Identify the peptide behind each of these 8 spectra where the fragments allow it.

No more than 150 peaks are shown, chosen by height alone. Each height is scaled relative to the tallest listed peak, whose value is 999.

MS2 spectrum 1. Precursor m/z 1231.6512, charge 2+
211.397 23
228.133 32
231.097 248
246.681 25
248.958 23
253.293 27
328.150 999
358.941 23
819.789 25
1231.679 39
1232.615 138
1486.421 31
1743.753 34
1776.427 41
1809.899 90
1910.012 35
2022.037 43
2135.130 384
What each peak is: {"231.10": "y2", "328.15": "y3", "228.13": "b2", "1809.90": "b18", "2022.04": "b20", "2135.13": "b21"}
Top candidate: VQFADASVSNGVLHAIEAVLLPPD (0.60)

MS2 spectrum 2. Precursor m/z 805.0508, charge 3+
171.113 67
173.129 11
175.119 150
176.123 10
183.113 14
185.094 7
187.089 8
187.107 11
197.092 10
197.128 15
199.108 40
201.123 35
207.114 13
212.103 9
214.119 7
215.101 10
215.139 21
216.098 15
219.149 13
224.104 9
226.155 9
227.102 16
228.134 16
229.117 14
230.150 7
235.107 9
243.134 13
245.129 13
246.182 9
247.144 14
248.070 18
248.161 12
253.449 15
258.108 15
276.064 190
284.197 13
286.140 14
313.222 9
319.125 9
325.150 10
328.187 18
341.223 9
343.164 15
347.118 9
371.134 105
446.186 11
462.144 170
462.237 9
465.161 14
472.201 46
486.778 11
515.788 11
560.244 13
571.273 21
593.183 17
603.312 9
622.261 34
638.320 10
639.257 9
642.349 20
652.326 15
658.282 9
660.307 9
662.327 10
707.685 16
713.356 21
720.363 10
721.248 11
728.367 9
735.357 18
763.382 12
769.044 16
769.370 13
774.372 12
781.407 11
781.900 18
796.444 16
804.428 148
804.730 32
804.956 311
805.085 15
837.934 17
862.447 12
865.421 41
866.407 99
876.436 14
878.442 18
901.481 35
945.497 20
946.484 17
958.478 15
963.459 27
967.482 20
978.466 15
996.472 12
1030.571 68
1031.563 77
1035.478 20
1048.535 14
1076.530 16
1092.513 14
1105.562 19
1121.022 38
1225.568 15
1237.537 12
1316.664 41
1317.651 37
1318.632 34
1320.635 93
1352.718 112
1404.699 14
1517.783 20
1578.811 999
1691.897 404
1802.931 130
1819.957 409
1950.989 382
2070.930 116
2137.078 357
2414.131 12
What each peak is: {"175.12": "y1", "1352.72": "y11", "1578.81": "y13", "1691.90": "y14", "1819.96": "y15", "1950.99": "y16", "2137.08": "y17", "276.06": "b2", "462.14": "b3", "593.18": "b4", "721.25": "b5", "837.93": "y14-17^2", "1802.93": "y15-17", "901.48": "y15-18^2", "967.48": "y16-17^2", "248.07": "a2", "199.11": "PE-28 internal", "214.12": "NV internal", "227.10": "PE internal", "258.11": "EQ internal", "284.20": "VLA internal", "319.13": "C[Carbamidomethyl]W-28 internal", "347.12": "C[Carbamidomethyl]W internal", "446.19": "WMQ internal", "176.12": "y1 13C"}
Top candidate: DC[Carbamidomethyl]WMQLPEQRPHFNVLADR picked at isotope +1 (0.90)
PTMs: carbamidomethylation on C2
Monoisotopic mass: 2411.1263 Da
Explained intensity: 59%
Bonds covered: 7 of 18
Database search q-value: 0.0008
Order taken from the database: D1-C2, P7-E8, Q9-D18

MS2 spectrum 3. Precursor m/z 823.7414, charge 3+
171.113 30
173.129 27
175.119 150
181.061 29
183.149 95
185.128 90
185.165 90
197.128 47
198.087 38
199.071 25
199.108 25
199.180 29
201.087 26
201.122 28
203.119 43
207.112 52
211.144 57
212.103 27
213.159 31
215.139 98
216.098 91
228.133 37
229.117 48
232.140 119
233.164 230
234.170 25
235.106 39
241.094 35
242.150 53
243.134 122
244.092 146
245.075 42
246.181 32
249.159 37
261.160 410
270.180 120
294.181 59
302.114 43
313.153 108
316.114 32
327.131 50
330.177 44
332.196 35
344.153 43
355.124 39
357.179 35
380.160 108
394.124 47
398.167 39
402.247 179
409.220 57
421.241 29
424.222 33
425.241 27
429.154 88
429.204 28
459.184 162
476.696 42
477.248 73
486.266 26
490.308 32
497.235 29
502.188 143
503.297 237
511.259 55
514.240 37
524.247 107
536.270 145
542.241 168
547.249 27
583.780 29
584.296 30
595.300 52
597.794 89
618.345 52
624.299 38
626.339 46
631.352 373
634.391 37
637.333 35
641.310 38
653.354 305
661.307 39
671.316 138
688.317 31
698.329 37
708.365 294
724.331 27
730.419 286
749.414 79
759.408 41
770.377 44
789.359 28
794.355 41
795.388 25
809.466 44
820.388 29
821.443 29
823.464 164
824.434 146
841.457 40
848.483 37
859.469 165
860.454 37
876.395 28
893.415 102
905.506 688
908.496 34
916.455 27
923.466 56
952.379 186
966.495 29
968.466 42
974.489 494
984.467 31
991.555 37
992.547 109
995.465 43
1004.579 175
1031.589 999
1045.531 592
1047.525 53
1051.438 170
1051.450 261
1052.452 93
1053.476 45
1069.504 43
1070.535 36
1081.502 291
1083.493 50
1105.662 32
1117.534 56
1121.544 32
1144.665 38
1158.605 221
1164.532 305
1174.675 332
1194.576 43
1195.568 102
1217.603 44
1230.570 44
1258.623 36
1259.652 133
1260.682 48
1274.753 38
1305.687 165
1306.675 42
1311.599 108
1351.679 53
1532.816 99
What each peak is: {"175.12": "y1", "232.14": "y2", "402.25": "y4", "503.30": "y5", "631.35": "y6", "730.42": "y7", "859.47": "y8", "974.49": "y9", "1045.53": "y10", "1158.61": "y11", "1305.69": "y12", "653.35": "y12^2", "759.41": "y14^2", "229.12": "b2", "952.38": "b7", "476.70": "b7^2", "1051.45": "b8", "1164.53": "b9", "1311.60": "b10", "486.27": "y5-17", "841.46": "y8-18", "201.12": "a2", "228.13": "GLG internal", "316.11": "ADE internal", "332.20": "FIA internal", "357.18": "EVQ internal", "1052.45": "b8 13C"}
Top candidate: DLC[Carbamidomethyl]DK[Carbamyl]YNVLFIADEVQTGLGR (0.60); or [Carbamyl]-DLC[Carbamidomethyl]DKYNVLFIADEVQTGLGR (0.25)
Localization is not certain.

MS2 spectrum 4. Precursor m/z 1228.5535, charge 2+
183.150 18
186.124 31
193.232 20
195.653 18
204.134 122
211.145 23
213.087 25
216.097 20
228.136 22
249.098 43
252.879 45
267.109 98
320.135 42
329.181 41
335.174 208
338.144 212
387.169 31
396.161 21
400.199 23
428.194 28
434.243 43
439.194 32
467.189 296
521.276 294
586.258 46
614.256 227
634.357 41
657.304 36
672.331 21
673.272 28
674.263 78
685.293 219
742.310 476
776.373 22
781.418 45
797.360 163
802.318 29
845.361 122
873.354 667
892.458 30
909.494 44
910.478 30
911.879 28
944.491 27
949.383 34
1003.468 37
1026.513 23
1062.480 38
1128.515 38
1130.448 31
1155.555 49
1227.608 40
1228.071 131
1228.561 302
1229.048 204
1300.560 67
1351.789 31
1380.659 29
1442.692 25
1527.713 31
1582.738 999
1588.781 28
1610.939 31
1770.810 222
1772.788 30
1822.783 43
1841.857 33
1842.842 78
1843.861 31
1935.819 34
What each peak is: {"204.13": "y2", "335.17": "y3", "434.24": "y4", "521.28": "y5", "634.36": "y6", "781.42": "y7", "909.49": "y8", "1155.56": "y10", "1582.74": "y14", "1770.81": "y16", "1841.86": "y17", "338.14": "b3", "467.19": "b4", "614.26": "b5", "685.29": "b6", "742.31": "b7", "873.35": "b8", "1130.45": "b10", "1300.56": "b12", "186.12": "y2-18", "892.46": "y8-17", "320.14": "b3-18", "439.19": "a4", "586.26": "a5", "845.36": "a8", "249.10": "EH-18 internal", "267.11": "EH internal", "428.19": "PC[Carbamidomethyl]GI internal", "674.26": "PC[Carbamidomethyl]GIMD internal"}
Top candidate: AEHEFAGMPC[Carbamidomethyl]GIMDQFISVMGK picked at isotope +1 (0.99)
PTMs: carbamidomethylation on C10
Monoisotopic mass: 2454.0840 Da
Explained intensity: 72%
Bonds covered: 15 of 21
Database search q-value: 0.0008
Order taken from the database: A1-H3, P9-C10, G11-I12, M13-D14, G21-K22

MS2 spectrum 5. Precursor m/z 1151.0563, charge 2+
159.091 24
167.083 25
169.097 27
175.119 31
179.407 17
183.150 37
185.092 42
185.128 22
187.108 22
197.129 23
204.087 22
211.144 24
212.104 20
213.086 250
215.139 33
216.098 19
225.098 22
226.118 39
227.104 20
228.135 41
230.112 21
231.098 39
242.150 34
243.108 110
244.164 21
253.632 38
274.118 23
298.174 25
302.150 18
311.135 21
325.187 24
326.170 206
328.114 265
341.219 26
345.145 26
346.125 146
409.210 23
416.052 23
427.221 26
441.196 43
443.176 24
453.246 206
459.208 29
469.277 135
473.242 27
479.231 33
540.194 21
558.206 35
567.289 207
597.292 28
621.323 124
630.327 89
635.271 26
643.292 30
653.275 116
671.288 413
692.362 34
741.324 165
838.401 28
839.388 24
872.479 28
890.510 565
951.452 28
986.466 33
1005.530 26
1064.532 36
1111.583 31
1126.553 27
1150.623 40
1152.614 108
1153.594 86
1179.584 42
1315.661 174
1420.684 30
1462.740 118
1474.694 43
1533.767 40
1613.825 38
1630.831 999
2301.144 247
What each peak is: {"243.11": "y2", "453.25": "y4", "567.29": "y5", "890.51": "y8", "1005.53": "y9", "1315.66": "y11", "1462.74": "y12", "1533.77": "y13", "1630.83": "y14", "231.10": "b2", "346.13": "b3", "443.18": "b4", "558.21": "b5", "671.29": "b6", "839.39": "b8", "225.10": "y2-18", "213.09": "b2-18", "328.11": "b3-18", "540.19": "b5-18", "653.28": "b6-18", "643.29": "a6", "169.10": "PA internal", "183.15": "LP-28 internal", "211.14": "LP internal", "212.10": "NP internal", "228.14": "IN internal", "298.17": "PIS internal", "325.19": "INP internal", "326.17": "PDL internal", "341.22": "LIN internal", "441.20": "DPDL internal", "473.24": "FDPL internal", "479.23": "PAFY internal", "741.32": "PAFYFD internal"}
Top candidate: TEDPDLPAFYFDPLINPISH (0.99)
PTMs: none
Monoisotopic mass: 2300.1001 Da
Explained intensity: 70%
Bonds covered: 13 of 19
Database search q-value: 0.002
Order taken from the database: T1-E2, Y10-F11, P13-I15, P17-I18, S19-H20

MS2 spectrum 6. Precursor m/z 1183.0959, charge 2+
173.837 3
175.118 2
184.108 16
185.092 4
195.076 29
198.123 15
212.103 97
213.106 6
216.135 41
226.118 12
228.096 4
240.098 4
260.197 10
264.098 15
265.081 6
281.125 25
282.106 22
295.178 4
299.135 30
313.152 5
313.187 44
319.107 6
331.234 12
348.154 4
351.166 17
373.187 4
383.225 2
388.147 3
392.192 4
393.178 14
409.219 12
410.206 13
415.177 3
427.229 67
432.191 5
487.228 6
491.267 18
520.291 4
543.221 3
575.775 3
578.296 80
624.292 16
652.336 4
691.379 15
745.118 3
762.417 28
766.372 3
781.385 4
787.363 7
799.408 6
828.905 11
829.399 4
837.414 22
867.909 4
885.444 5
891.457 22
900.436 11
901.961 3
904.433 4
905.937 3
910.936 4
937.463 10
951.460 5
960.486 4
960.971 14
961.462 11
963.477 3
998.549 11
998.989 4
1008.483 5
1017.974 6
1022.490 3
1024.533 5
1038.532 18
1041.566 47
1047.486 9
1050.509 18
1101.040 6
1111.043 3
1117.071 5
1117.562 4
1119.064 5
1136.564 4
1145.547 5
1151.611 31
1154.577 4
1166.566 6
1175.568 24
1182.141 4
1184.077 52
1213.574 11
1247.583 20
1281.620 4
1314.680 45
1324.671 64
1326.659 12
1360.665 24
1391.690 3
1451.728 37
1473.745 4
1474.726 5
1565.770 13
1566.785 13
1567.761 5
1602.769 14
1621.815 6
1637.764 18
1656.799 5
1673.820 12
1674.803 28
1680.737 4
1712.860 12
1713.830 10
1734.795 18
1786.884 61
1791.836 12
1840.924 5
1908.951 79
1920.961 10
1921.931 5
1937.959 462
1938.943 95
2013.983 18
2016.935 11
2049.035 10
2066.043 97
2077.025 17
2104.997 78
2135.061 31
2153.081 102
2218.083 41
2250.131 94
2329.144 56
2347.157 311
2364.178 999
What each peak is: {"260.20": "y2", "331.23": "y3", "491.27": "y4", "578.30": "y5", "691.38": "y6", "762.42": "y7", "891.46": "y8", "1038.53": "y9", "1151.61": "y10", "1314.68": "y11", "1451.73": "y12", "1565.77": "y13", "1712.86": "y14", "1840.92": "y15", "1937.96": "y16", "2066.04": "y17", "2153.08": "y18", "2250.13": "y19", "212.10": "b2", "299.14": "b3", "427.23": "b4", "652.34": "b6", "799.41": "b7", "1050.51": "b9", "1213.57": "b10", "1326.66": "b11", "1602.77": "b13", "1673.82": "b14", "837.41": "b14^2", "1786.88": "b15", "937.46": "b16^2", "2105.00": "b18", "2218.08": "b19", "960.49": "y16-18^2", "960.97": "y16-17^2", "2049.04": "y17-17", "1024.53": "y17-18^2", "2135.06": "y18-18", "1117.07": "y19-17^2", "195.08": "b2-17", "281.13": "b3-18", "282.11": "b3-17", "409.22": "b4-18", "410.21": "b4-17", "885.44": "b15-17^2", "2016.94": "b17-17", "1008.48": "b17-18^2", "1101.04": "b19-17^2", "184.11": "a2", "2364.18": "parent", "185.09": "PS internal", "198.12": "PQ-28 internal", "216.14": "SK internal", "226.12": "PQ internal", "295.18": "PSK-18 internal", "313.19": "PSK internal", "319.11": "SC[Carbamidomethyl]A internal", "348.15": "FEA internal", "373.19": "PQF internal", "432.19": "AISC[Carbamidomethyl] internal", "487.23": "PQFN internal", "624.29": "PQFNH internal", "213.11": "b2 13C", "1566.79": "y13 13C"}
Top candidate: NPSKPQFNHYLFEAISC[Carbamidomethyl]AIK picked at isotope +1 (0.99)
PTMs: carbamidomethylation on C17
Monoisotopic mass: 2363.1732 Da
Explained intensity: 72%
Bonds covered: 19 of 19
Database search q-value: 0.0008
Order taken from the database: none

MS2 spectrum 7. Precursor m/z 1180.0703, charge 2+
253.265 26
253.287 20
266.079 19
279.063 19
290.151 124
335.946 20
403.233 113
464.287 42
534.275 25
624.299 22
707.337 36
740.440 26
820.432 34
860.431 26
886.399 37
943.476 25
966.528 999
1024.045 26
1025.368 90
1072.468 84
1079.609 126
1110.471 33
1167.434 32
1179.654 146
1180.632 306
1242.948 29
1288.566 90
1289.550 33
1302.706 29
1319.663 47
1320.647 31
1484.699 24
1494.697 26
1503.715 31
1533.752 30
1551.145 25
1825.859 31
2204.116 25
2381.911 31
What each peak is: {"464.29": "y4", "740.44": "y6", "966.53": "y8", "1079.61": "y9", "1825.86": "y15", "290.15": "b2", "403.23": "b3", "534.28": "b4", "1167.43": "b9", "707.34": "PEYLGF internal"}
Top candidate: [Carbamyl]-VFIMDNC[Carbamidomethyl]EDLIPEYLGFIK (0.35)

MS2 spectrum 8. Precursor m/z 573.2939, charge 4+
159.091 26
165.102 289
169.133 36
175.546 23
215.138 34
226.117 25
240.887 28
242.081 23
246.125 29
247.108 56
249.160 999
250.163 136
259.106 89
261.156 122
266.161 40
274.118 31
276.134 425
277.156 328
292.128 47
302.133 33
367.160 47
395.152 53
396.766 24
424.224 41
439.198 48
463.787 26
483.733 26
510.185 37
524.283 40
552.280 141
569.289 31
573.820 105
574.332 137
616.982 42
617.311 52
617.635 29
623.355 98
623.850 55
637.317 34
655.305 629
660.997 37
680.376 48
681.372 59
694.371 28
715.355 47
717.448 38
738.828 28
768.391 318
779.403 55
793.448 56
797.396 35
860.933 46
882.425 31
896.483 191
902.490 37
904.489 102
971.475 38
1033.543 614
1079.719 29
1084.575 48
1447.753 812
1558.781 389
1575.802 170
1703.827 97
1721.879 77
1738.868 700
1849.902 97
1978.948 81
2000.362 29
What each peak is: {"261.16": "y2", "655.31": "y6", "768.39": "y7", "896.48": "y8", "1033.54": "y9", "623.36": "y11^2", "1447.75": "y13", "1575.80": "y14", "1738.87": "y15", "277.16": "b2", "424.22": "b3", "552.28": "b4", "715.36": "b5", "1558.78": "y14-17", "779.40": "y14-18^2", "860.93": "y15-18^2", "1849.90": "y16-17", "971.48": "b16-17^2", "249.16": "a2", "524.28": "a4", "266.16": "HK internal", "276.13": "FQ internal", "292.13": "QY internal", "302.13": "SDV internal", "439.20": "FQY internal", "250.16": "a2 13C"}
Top candidate: YIFQYQSDVIHKIPN[Ammonia-loss]EANK (0.60); or YIFQYQSDVIHKIPNEAN[Ammonia-loss]K (0.10)
Localization is not certain.

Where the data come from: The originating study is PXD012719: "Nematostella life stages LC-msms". The sample comes from Nematostella vectensis. The study compares proteomes, especially toxin abundances, across life stages of the sea anemone Nematostella vectensis. Unfertilized eggs (4 replicates) were re-run separately from other stages to avoid carry-over of abundant adult toxins, and one adult female sample was re-run for comparability with the earlier dataset. Protein cleavage by trypsin. Source instrument: Q Exactive. Fragments with a clear isotope pattern were recalculated as singly charged ions.